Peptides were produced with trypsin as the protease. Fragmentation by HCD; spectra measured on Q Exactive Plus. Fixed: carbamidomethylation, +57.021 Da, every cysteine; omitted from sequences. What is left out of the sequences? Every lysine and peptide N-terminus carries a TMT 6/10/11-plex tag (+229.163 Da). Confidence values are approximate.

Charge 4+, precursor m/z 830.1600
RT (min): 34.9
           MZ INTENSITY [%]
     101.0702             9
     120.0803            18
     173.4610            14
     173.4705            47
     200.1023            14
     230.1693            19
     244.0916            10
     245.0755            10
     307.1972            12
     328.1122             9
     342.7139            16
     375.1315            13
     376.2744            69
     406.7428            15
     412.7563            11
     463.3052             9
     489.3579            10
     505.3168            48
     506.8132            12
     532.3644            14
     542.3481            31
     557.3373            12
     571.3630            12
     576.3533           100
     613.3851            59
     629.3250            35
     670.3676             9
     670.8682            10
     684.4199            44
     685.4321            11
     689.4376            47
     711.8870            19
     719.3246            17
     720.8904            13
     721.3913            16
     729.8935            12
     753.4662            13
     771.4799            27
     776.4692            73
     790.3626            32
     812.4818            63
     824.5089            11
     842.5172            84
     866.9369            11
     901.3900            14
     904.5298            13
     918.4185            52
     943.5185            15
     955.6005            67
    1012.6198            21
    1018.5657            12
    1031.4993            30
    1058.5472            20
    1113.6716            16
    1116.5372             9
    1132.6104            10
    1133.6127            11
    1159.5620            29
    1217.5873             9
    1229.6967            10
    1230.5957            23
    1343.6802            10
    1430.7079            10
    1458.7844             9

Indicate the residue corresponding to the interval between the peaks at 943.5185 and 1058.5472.
The gap is 115.0287, which matches aspartate (D), residue mass 115.0269.

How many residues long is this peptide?
It has 29 residues.

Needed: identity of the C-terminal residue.
Arginine [R].

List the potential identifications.
1) QAIAAQMDQAADMAELSLAQIQANNAMNR [0.98]

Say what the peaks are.
  101.0702 imm Q
  230.1693 cleaved tag
  375.1315 QMD internal
  542.3481 b3
  613.3851 b4
  684.4199 b5
  719.3246 y6
  790.3626 y7
  812.4818 b6
  901.3900 y8-NH3
  918.4185 y8
  943.5185 b7
  1031.4993 y9
  1058.5472 b8
  1159.5620 y10
  1230.5957 y11
  1343.6802 y12
  1430.7079 y13

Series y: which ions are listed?
y6, y7, y8, y9, y10, y11, y12 and y13.

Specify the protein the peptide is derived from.
Uncharacterized protein (CTHT_0011070, G0S0S5, Chaetomium thermophilum), residues 65 to 93.

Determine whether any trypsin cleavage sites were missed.
No, none.